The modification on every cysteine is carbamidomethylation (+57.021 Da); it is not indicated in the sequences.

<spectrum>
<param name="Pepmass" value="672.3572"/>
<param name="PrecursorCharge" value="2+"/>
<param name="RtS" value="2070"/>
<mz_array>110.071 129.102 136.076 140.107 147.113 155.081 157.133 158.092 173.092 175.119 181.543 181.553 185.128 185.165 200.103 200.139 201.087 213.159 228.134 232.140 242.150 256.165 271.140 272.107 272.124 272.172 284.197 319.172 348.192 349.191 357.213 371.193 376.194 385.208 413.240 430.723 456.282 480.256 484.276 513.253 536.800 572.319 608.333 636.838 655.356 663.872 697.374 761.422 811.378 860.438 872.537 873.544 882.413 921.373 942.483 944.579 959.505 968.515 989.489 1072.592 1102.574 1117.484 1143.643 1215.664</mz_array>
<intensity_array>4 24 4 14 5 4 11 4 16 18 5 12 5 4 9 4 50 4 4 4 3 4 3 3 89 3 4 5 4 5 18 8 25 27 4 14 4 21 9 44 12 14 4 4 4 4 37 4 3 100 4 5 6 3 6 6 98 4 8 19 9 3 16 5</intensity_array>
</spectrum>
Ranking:
1. AEAIVYK(prop)HGSGR - 90%
Modified residues: propionylation on K7; Formula: C59H94N18O18; Mass error: +0.4 ppm; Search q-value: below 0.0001; Protein match: Small ribosomal subunit protein uS9m (MRPS9, P82933); Position in protein: 281-292; Species: Homo sapiens; Measured neutral mass: 1342.700 Da
Identified fragments: y7+ (860.438), y8+ (959.505), b3+ (272.124), b2+ (201.087), y5+ (513.253), y6+ (697.374), b4+ (385.208), y4+ (376.194), y8++ (480.256), y9+ (1072.592), y1+ (175.119), a4+ (357.213), a2+ (173.092), y7++ (430.723), y10++ (572.319), y9++ (536.800), int(AI-CO) (157.133), b5+ (484.276), y8-NH3+ (942.483), int(AI) (185.128), y3+ (319.172), y6++ (349.191), int(EAIV) (413.240), a5+ (456.282), y11++ (636.838), int(IV-CO) (185.165), y2+ (232.140), Imm-Y (136.076), int(IV) (213.159), Imm-H (110.071), int(AIV) (284.197), int(YK(prop)) (348.192), b8+ (968.515), y1-NH3+ (158.092)

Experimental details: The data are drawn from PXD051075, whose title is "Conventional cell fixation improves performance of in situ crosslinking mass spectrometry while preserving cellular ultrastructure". The study covers Escherichia coli and Homo sapiens. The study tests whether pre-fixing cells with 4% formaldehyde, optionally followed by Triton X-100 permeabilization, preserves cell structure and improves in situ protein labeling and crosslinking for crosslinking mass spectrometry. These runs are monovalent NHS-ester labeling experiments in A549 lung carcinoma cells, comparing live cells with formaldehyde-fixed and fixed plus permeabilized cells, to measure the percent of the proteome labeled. Sample conditions: strain: A549; material: cells; treatment: 4% formaldehyde fixation; dose: 1 mM labeling reagent; time: 30 min labeling; medium: Ham's F-12K with 10% FBS. enzyme=trypsin. Fragmentation by HCD; spectra measured on Orbitrap Eclipse.